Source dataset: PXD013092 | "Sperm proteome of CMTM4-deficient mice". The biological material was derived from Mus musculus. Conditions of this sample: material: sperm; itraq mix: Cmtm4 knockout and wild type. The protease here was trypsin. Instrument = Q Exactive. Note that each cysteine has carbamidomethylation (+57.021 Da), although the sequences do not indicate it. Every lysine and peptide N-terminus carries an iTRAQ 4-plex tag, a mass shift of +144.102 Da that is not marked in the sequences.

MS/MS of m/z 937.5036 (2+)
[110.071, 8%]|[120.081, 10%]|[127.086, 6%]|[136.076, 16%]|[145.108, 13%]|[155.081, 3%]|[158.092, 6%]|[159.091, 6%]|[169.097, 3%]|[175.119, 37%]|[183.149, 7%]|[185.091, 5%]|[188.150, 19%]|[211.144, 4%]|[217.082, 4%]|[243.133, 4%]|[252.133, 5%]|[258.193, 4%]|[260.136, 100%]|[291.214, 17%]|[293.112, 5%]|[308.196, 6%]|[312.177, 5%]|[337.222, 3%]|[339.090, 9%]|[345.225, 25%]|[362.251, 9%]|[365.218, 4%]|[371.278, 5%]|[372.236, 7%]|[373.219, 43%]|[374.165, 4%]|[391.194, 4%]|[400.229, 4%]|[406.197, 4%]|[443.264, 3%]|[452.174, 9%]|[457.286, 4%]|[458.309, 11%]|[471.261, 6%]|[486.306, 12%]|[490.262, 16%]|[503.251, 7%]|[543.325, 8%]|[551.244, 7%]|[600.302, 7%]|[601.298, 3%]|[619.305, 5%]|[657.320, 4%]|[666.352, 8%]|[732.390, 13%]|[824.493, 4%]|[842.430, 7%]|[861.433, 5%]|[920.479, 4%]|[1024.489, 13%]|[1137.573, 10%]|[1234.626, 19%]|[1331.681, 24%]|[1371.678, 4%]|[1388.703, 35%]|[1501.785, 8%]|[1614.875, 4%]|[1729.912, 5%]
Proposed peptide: DILGPPLYELEVSER, confident, 99%
Formula: C82[13C]3H136N19[15N]O27; Error: -1.5 ppm; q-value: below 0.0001; Taxon: Mus musculus; Stretches of unproven order: S13-E14
Marked peaks:
[110.071, 8%] "none"|[120.081, 10%] "none"|[127.086, 6%] "GP-CO internal"|[136.076, 16%] "imm(Y)"|[145.108, 13%] "whole tag"|[155.081, 3%] "GP internal"|[158.092, 6%] "y1-NH3"|[159.091, 6%] "none"|[169.097, 3%] "none"|[175.119, 37%] "y1"|[183.149, 7%] "PL-CO internal"|[185.091, 5%] "none"|[188.150, 19%] "none"|[211.144, 4%] "PL internal"|[217.082, 4%] "SE internal"|[243.133, 4%] "EL internal"|[252.133, 5%] "GPP internal"|[258.193, 4%] "none"|[260.136, 100%] "b1"|[291.214, 17%] "none"|[293.112, 5%] "YE internal"|[308.196, 6%] "PPL internal"|[312.177, 5%] "none"|[337.222, 3%] "none"|[339.090, 9%] "none"|[345.225, 25%] "a2"|[362.251, 9%] "none"|[365.218, 4%] "LGPP internal"|[371.278, 5%] "none"|[372.236, 7%] "none"|[373.219, 43%] "b2"|[374.165, 4%] "y3-NH3"|[391.194, 4%] "y3"|[400.229, 4%] "none"|[406.197, 4%] "LYE internal"|[443.264, 3%] "none"|[452.174, 9%] "none"|[457.286, 4%] "none"|[458.309, 11%] "a3"|[471.261, 6%] "PPLY internal"|[486.306, 12%] "b3"|[490.262, 16%] "y4"|[503.251, 7%] "PLYE internal"|[543.325, 8%] "b4"|[551.244, 7%] "none"|[600.302, 7%] "PPLYE internal"|[601.298, 3%] "y5-H2O"|[619.305, 5%] "y5"|[657.320, 4%] "none"|[666.352, 8%] "y11++"|[732.390, 13%] "y6"|[824.493, 4%] "none"|[842.430, 7%] "none"|[861.433, 5%] "y7"|[920.479, 4%] "none"|[1024.489, 13%] "y8"|[1137.573, 10%] "y9"|[1234.626, 19%] "y10"|[1331.681, 24%] "y11"|[1371.678, 4%] "y12-NH3"|[1388.703, 35%] "y12"|[1501.785, 8%] "y13"|[1614.875, 4%] "y14"|[1729.912, 5%] "none"